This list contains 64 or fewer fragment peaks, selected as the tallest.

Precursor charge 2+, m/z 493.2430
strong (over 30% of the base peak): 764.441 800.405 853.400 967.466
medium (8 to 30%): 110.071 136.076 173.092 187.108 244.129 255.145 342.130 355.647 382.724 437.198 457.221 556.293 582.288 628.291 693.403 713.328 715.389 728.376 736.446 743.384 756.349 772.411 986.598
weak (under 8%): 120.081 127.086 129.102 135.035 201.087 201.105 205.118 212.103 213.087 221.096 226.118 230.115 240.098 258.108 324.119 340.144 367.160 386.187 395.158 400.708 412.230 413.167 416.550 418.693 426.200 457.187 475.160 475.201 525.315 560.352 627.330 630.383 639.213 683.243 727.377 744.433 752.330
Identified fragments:
255.145: y2
386.187: y3
457.221: y4
556.293: y5
627.330: y6
728.376: y7
258.108: b2
240.098: b2-H2O
342.130: b3-NH3
413.167: b4-NH3
582.288: b6-H2O
713.328: b7-H2O
230.115: a2
110.071: immonium H
Sequence: QETAVAMHV
ID confidence: 99%
Next best: nothing close
Chemical formula: C41H68N12O14S
Monoisotopic mass: 984.4699 Da
Matched intensity: 20%
Backbone bonds with an ion: 6 of 8
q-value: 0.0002
Protein: AT-rich interactive domain-containing protein 1A (ARID1A, O14497)
Neutral mass: 984.471 Da

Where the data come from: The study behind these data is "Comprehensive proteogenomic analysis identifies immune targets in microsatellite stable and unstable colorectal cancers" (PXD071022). Source organism: Homo sapiens. Keep in mind that nobody digested this sample with a protease before measuring it. The mass spectrometer was Orbitrap Ascend.